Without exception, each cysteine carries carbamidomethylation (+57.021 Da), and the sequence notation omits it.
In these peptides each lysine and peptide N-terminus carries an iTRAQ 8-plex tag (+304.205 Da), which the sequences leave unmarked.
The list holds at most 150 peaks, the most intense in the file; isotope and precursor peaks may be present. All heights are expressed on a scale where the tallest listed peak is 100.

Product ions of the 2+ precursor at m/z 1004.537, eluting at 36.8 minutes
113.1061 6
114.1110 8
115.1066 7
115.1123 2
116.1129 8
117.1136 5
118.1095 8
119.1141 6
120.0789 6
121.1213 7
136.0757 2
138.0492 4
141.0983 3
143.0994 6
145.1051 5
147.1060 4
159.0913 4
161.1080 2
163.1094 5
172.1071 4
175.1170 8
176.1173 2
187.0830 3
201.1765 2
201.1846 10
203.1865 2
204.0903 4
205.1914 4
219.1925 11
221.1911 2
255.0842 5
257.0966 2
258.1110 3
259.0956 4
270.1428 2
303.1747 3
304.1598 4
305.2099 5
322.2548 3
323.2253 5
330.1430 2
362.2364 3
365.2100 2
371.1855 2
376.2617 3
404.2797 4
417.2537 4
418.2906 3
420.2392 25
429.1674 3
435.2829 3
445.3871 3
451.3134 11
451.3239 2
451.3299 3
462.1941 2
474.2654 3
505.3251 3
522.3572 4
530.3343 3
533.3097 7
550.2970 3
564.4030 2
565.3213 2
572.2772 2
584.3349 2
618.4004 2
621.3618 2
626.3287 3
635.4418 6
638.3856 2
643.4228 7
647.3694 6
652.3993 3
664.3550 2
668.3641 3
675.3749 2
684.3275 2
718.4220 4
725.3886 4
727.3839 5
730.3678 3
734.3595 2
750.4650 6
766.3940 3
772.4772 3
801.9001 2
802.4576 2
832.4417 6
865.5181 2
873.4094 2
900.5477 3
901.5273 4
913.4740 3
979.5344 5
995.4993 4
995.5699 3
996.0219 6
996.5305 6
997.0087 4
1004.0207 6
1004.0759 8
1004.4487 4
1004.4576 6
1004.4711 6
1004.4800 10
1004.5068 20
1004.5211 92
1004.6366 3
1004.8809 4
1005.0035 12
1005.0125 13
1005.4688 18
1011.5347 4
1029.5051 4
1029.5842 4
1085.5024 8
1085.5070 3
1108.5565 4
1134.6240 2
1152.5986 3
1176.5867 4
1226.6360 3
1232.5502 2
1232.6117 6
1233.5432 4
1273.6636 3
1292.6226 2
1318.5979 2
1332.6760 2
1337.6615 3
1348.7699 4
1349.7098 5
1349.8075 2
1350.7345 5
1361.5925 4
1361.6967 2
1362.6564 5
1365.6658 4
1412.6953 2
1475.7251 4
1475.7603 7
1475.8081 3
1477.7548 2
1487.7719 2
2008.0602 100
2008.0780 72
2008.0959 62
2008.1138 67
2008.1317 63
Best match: DINANFEQELLIER, highly likely
Matched intensity: 22%
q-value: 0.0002
Residues the ladder does not order: A4-N5, Q8-E9
Labelled peaks: reporter = 113.1061, reporter = 114.1110, reporter = 115.1066, reporter = 115.1123, reporter = 116.1129, reporter = 117.1136, reporter = 118.1095, reporter = 119.1141, reporter = 121.1213, y1 = 175.1170, y2 = 304.1598, y3 = 417.2537, b1 = 420.2392, a2 = 505.3251, y4 = 530.3343, y5 = 643.4228, b3 = 647.3694, b5 = 832.4417, b6 = 979.5344, prec-NH3^2 = 996.0219, prec-NH3^2+i = 996.5305, y8-H2O = 1011.5347, b7 = 1108.5565, y10-NH3 = 1273.6636, a9 = 1337.6615, y11 = 1361.6967, b9 = 1365.6658, y12 = 1475.7603, prec = 2008.0780

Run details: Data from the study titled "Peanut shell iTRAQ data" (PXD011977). The sample under study is from Arachis hypogaea. The proteins were cleaved with trypsin. Instrument of acquisition: TripleTOF 5600.